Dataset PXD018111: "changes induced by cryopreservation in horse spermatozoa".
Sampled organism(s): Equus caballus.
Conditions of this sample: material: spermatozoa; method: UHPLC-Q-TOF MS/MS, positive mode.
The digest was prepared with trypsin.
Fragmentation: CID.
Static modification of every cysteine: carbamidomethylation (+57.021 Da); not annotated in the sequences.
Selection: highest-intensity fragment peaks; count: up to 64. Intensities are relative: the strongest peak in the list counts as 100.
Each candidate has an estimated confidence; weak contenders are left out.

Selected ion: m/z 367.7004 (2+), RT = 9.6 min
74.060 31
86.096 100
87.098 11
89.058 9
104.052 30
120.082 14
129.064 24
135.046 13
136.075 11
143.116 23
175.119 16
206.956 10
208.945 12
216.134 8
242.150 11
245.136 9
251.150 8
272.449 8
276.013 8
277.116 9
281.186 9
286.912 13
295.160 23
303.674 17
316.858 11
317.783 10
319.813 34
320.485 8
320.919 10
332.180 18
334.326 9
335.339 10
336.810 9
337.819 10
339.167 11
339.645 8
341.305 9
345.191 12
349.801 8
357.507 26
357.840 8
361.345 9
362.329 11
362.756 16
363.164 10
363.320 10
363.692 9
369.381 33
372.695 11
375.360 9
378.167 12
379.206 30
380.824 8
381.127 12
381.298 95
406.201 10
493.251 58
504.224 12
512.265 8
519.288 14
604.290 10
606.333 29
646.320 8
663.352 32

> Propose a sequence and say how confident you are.
- AGLNGFR, fairly high

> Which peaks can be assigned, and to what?
y1 (175.119); y3 (379.206); y4 (493.251); y5 (606.333); y5²⁺ (303.674); y6 (663.352); y6²⁺ (332.180); b2 (129.064); b3 (242.150); y5-NH3²⁺ (295.160); y6-NH3 (646.320); b4-NH3 (339.167); imm. L/I (86.096); imm. F (120.082); imm. L/I 13C (87.098)